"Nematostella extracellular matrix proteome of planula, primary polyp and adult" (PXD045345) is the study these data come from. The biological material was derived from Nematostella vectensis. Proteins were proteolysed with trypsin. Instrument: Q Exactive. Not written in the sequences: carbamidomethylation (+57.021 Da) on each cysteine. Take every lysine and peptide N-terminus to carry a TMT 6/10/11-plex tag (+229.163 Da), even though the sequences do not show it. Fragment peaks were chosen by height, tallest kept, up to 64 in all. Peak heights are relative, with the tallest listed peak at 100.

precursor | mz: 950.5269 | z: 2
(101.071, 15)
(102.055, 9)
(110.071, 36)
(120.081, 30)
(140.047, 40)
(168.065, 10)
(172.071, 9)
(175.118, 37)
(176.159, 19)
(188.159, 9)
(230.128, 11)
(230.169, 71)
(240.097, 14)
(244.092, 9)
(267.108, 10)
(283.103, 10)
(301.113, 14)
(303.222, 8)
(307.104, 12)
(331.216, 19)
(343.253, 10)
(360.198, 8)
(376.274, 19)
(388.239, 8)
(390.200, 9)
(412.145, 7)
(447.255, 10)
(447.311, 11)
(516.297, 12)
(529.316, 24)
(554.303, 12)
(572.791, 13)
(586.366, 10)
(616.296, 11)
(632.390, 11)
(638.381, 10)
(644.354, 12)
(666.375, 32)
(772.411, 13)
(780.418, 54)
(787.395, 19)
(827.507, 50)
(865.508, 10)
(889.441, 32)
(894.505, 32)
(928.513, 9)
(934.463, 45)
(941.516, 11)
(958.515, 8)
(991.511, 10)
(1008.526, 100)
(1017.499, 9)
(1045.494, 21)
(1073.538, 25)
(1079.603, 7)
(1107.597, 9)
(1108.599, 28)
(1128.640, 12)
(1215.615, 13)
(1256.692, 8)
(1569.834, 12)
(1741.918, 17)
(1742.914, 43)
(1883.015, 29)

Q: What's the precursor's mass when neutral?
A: The m/z less the proton mass (1.00728), all multiplied by 2, is 1899.039 Da.

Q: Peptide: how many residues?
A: It has 16 residues.

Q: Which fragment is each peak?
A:
175.118	y1+
586.366	y5+
827.507	y8+
1128.640	y11+
1256.692	y12+
1569.834	y15+
331.216	b1+
388.239	b2+
516.297	b3+
644.354	b4+
772.411	b5+
958.515	b7+
1073.538	b8+
1215.615	b10+
303.222	a1+
941.516	prec-H2O++
101.071	imm. Q
230.169	whole tag

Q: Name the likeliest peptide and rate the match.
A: TGQQQSVDAAVANILR (0.99)

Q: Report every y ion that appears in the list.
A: y1, y5, y8, y11, y12 and y15.

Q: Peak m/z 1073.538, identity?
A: Peak m/z 1073.538 -> b8+: the first 8 residues (TGQQQSVD), charge 1+.

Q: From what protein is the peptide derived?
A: Arsenite methyltransferase (NEMVEDRAFT_v1g98842, A7RZM6), residues 294 to 309.

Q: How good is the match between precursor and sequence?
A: With a calculated m/z of 950.5261, the error comes to +0.8 ppm.